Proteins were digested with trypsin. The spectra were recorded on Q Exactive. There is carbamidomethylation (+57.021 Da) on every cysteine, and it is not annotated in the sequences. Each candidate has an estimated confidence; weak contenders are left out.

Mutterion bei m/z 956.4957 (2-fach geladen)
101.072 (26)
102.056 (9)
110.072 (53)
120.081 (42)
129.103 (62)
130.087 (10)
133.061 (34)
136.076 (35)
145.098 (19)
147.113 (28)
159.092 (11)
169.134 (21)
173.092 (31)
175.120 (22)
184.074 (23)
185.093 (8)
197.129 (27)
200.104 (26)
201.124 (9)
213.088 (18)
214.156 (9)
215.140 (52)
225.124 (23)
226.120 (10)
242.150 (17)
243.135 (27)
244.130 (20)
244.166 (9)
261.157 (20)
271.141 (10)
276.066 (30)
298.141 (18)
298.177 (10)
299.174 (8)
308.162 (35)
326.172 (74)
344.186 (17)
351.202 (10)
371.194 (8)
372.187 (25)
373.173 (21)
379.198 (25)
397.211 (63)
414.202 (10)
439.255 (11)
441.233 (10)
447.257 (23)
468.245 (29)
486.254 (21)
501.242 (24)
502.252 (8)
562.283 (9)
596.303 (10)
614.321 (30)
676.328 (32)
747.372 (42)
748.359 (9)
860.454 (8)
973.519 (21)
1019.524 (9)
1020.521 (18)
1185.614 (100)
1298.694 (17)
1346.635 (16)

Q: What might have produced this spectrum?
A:
  EITAAQLPDLLANDNSVK (0.90)

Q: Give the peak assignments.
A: 1185.614 y11; 326.172 b3-H2O; 397.211 b4-H2O; 129.103 y1-H2O; 215.140 a2; 747.372 y7; 676.328 y6; 173.092 int TA; 614.321 b6; 468.245 b5-H2O; 147.113 y1; 243.135 b2; 101.072 Q immonium; 200.104 int AQ; 372.187 int TAAQ; 225.124 b2-H2O; 447.257 y4; 486.254 b5; 973.519 y9; 244.130 int TAA; 145.098 int TA-CO; 213.088 int PD; 1298.694 y12; 242.150 int QL; 344.186 b3; 439.255 int LPDL; 130.087 y1-NH3; 414.202 int LAND; 596.303 b6-H2O; 271.141 int AAQ; 226.120 int TAA-H2O; 562.283 y5; 102.056 a1; 214.156 int QL-CO; 860.454 y8; 185.093 int PD-CO; 299.174 int LAN

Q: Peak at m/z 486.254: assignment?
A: m/z 486.254 is assigned as b5, that is, the first 5 residues (EITAA), charge 1+.

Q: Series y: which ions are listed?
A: y1, y4, y5, y6, y7, y8, y9, y11 and y12.